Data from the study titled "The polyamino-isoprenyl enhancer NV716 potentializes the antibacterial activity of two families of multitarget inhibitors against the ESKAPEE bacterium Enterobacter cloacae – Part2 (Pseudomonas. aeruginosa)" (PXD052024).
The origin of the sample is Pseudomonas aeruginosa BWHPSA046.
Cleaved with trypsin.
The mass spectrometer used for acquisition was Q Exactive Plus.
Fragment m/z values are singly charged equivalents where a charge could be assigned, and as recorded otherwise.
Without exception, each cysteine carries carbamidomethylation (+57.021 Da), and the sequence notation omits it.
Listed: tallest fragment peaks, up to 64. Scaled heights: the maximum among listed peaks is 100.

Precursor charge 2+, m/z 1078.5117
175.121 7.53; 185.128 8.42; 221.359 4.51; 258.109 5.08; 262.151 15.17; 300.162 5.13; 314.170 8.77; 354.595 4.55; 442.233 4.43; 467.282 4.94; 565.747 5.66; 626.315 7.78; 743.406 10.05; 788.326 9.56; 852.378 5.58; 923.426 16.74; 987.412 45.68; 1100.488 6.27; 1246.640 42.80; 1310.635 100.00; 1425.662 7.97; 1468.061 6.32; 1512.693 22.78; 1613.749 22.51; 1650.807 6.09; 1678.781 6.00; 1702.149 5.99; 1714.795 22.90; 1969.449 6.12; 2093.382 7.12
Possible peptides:
1) LAEQTTSDPLIAQM[+15.9949]YTDSR, probability 99%
Mass error: -0.7 ppm
Explained intensity: 82%
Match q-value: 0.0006
Protein: Methyl-accepting chemotaxis protein Aer (aer, Q9I3F6)
Location: 204-222
Residues the ladder does not order: L1-A2, P9-L10, A12-Q13, M14-Y15, T16-D17
Peaks accounted for:
175.121 7.53 = y1; 185.128 8.42 = b2; 221.359 4.51 = unknown; 258.109 5.08 = int. EQ; 262.151 15.17 = y2; 300.162 5.13 = unknown; 314.170 8.77 = b3; 354.595 4.55 = unknown; 442.233 4.43 = b4; 467.282 4.94 = unknown; 565.747 5.66 = unknown; 626.315 7.78 = b6-H2O; 743.406 10.05 = unknown; 788.326 9.56 = y6; 852.378 5.58 = y7-CH4SO; 923.426 16.74 = unknown; 987.412 45.68 = y8; 1100.488 6.27 = y9; 1246.640 42.80 = y11-CH4SO; 1310.635 100.00 = y11; 1425.662 7.97 = y12; 1468.061 6.32 = unknown; 1512.693 22.78 = y13; 1613.749 22.51 = y14; 1650.807 6.09 = a15; 1678.781 6.00 = b15; 1702.149 5.99 = unknown; 1714.795 22.90 = y15; 1969.449 6.12 = unknown; 2093.382 7.12 = unknown